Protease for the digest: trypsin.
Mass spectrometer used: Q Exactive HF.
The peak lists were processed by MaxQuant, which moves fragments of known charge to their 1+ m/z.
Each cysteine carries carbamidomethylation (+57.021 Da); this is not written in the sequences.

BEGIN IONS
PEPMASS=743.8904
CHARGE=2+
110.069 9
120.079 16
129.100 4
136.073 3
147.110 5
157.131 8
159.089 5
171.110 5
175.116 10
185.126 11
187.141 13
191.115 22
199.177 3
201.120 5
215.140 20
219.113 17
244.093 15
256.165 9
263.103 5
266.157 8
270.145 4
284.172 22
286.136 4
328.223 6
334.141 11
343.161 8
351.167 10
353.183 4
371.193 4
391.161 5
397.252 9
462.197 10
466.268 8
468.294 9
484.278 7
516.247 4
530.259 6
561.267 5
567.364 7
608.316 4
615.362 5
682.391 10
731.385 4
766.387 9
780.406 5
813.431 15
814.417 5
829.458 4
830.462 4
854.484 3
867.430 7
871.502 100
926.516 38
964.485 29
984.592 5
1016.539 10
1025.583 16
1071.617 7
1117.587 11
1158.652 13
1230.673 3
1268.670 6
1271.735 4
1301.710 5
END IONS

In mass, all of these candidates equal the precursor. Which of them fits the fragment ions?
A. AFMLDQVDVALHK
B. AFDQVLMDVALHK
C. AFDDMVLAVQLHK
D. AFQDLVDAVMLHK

Best fit: B

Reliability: 0.99
Identified fragments:
ion	m/z
immonium H	110.07
b(2)	219.11
y(2)	284.17
b(3)	334.14
int DQV	343.16
int FDQ	391.16
y(3)	397.25
b(4)	462.20
y(4)	468.29
b(5)	561.27
y(5)	567.36
y(6)	682.39
y(7)	813.43
y(8)	926.52
y(9)	1025.58
y(11)	1268.67